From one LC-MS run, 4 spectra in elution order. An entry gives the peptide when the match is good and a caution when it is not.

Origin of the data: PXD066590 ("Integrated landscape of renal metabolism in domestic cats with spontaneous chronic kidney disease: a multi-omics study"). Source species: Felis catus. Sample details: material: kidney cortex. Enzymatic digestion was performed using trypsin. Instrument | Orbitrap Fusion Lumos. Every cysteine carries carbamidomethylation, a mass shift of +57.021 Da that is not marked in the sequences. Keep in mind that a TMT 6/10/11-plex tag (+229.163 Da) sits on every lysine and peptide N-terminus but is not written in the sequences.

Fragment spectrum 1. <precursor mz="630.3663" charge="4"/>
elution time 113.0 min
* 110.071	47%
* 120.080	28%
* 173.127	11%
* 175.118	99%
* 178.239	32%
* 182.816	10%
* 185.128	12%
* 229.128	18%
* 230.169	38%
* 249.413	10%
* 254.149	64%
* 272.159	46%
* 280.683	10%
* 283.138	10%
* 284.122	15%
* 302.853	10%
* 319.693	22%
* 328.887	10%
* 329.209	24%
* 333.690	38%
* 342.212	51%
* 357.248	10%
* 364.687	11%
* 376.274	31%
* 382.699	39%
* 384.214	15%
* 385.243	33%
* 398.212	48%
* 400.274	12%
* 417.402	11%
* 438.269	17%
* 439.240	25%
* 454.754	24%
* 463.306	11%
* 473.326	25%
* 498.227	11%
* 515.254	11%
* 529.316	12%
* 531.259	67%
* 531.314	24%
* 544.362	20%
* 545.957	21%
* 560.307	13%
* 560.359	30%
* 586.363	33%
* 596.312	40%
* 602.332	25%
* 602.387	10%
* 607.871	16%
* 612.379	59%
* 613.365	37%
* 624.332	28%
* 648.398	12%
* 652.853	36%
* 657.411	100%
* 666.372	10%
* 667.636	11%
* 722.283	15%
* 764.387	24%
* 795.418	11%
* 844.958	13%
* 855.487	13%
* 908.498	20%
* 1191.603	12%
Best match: LEGHELPADLPPHLIPPSK
P(correct): 0.99
Ions assigned: y_1 (376.274), y_2 (463.306), y_3 (560.359), y_3(2+) (280.683), y_4 (657.411), y_4(2+) (329.209), y_9(2+) (607.871), b_3 (529.316), b_4 (666.372), b_4(2+) (333.690), b_5 (795.418), b_5(2+) (398.212), b_6 (908.498), b_6(2+) (454.754), b_9(2+) (596.312), b_10(2+) (652.853), b_13(3+) (545.957), internal-PAD (284.122), immonium H (110.071), whole tag (230.169)

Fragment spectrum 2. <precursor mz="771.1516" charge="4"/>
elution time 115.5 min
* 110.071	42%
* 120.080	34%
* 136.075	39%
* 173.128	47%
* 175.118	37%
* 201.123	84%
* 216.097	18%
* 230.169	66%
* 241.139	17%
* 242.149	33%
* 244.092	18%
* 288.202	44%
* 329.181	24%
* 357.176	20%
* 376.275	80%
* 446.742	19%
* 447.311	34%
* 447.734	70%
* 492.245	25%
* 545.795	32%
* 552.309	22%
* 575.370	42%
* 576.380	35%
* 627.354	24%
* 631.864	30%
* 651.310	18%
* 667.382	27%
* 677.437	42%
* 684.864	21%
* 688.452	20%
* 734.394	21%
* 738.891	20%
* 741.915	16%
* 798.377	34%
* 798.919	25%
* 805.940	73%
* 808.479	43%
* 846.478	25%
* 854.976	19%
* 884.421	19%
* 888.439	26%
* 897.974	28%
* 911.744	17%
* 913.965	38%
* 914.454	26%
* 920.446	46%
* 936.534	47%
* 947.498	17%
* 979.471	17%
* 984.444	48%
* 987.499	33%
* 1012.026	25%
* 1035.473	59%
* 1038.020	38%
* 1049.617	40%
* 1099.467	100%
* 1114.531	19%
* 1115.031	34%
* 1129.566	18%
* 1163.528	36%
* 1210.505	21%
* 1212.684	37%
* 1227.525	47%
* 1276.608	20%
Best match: GHGAINDLTFTEEVDMKEMEK
P(correct): 0.99
Ions assigned: y_1 (376.275), y_6(2+) (627.354), y_7(2+) (684.864), y_8(2+) (734.394), y_9(2+) (798.919), y_11(2+) (913.965), y_12(2+) (987.499), y_13(2+) (1038.020), b_3(2+) (241.139), b_4 (552.309), b_7(2+) (447.734), b_9-18(2+) (545.795), internal-GAI (242.149), immonium H (110.071), immonium F (120.080), whole tag (230.169)

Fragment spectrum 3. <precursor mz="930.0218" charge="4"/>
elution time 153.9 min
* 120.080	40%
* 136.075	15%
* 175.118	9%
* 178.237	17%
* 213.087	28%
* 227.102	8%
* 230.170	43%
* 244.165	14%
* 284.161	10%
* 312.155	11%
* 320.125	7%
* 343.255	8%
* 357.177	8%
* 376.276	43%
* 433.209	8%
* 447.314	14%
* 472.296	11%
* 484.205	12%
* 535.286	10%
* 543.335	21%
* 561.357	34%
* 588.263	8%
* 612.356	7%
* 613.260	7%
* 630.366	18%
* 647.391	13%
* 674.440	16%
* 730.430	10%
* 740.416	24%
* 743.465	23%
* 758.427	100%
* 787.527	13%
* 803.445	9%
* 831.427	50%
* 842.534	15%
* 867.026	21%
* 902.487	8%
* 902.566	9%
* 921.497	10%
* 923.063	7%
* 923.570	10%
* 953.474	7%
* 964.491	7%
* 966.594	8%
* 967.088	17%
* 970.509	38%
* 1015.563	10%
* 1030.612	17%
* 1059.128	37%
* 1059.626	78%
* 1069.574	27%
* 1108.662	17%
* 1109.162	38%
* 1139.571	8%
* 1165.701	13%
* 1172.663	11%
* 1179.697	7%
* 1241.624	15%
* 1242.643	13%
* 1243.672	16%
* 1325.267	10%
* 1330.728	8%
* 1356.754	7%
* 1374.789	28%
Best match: ELASQPDVDGFLVGGASLKPEFVDIINAK
P(correct): 0.98
Ions assigned: y_1 (376.276), y_2 (447.314), y_3 (561.357), y_4 (674.440), y_5 (787.527), y_10 (1374.789), y_12(2+) (923.063), y_13(2+) (966.594), y_15(2+) (1030.612), y_16(2+) (1059.128), y_17(2+) (1108.662), b_2 (472.296), b_3 (543.335), b_4 (630.366), b_5 (758.427), b_7 (970.509), b_8 (1069.574), b_10 (1241.624), b_4-18 (612.356), b_5-18 (740.416), b_7-17 (953.474), a_5 (730.430), internal-PD (213.087), internal-PE (227.102), internal-PDV (312.155), internal-DGF (320.125), internal-DGFL (433.209), internal-PDVDG (484.205), internal-PEFVD (588.263), immonium F (120.080), whole tag (230.170), y_12(2+) isotope (923.570), y_13(2+) isotope (967.088), y_16(2+) isotope (1059.626), y_17(2+) isotope (1109.162)

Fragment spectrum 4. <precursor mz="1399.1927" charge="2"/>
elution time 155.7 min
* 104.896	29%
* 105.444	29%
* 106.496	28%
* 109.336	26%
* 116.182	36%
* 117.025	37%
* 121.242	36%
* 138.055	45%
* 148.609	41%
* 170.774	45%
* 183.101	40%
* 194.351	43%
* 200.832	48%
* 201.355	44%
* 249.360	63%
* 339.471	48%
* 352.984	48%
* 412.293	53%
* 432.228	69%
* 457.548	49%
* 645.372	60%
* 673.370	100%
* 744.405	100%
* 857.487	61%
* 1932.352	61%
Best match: SDQIALPDFNAGAMENWGLVTYR
P(correct): 0.60
Ions assigned: b_2 (432.228), b_4 (673.370), b_5 (744.405), b_6 (857.487)